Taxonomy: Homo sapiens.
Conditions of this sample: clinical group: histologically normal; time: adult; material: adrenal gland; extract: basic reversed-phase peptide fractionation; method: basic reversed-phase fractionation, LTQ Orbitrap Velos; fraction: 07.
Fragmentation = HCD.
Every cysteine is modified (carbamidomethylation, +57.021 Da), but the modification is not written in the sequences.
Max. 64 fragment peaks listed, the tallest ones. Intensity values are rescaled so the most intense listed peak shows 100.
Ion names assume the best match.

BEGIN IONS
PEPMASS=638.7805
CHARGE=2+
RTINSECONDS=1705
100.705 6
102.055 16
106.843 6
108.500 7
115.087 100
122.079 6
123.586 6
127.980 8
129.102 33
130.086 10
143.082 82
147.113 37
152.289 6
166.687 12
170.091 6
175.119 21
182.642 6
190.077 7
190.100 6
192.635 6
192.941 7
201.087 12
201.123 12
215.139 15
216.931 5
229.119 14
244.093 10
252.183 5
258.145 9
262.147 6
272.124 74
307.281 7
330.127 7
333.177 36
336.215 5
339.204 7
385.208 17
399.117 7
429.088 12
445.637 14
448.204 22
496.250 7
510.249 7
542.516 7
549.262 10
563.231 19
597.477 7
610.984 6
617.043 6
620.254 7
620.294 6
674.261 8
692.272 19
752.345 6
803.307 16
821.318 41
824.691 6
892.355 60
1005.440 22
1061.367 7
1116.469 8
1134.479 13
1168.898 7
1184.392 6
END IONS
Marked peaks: 115.09 (a1), 143.08 (b1), 272.12 (b2), 892.36 (y8), 821.32 (y7), 147.11 (y1), 333.18 (y3), 129.10 (y1-H2O), 1005.44 (y9), 448.20 (y4), 563.23 (y5), 692.27 (y6), 385.21 (b3), 102.06 (imm E), 803.31 (y7-H2O), 1134.48 (y10), 201.09 (AE internal), 130.09 (y1-NH3), 258.15 (y2-H2O), 1116.47 (y10-H2O), 674.26 (y6-H2O)
Match: (carb)-VELAEEDDGEK, near certain, 99%
Mods: carbamylation on the N-terminus
Formula: C51H81N13O25
Calculated mass: 1275.5467 Da
Backbone bonds with an ion: 9 of 10
Order taken from the database: G9-E10